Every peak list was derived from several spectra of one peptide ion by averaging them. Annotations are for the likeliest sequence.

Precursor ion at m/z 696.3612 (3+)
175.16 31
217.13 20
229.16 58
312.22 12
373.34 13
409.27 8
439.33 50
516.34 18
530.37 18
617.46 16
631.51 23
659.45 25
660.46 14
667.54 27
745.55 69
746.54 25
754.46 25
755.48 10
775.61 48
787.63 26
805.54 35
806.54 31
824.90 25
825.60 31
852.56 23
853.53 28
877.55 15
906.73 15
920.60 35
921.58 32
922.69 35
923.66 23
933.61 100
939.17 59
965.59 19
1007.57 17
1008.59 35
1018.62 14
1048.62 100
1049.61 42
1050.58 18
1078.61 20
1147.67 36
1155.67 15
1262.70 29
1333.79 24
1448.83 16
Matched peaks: {"y6": 745.55, "y6^2": 373.34, "y8 +GM": 933.61, "y9 +D": 1048.62, "y10 +V": 1147.67, "y11 +D": 1262.70, "y12 +A": 1333.79, "y12^2": 667.54, "y13 +D": 1448.83, "y14^2 +T": 775.61, "y15^2 +V": 824.90, "y17^2 +VE": 939.17, "b4": 439.33, "b7 +VTD": 754.46, "y6 isotope": 746.54, "b7 isotope": 755.48, "y9 isotope": 1049.61}
Suggested sequence: PIVEVTDADVDGMLDTLRK
Match confidence: 99%
PTMs: none | Molecular formula: C89H151N23O32S | Calculated monoisotopic mass: 2086.0616 Da

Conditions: Source organism: Zea mays. Method used for fragmentation: HCD. Fragment masses are of low resolution, good to about 0.5 m/z.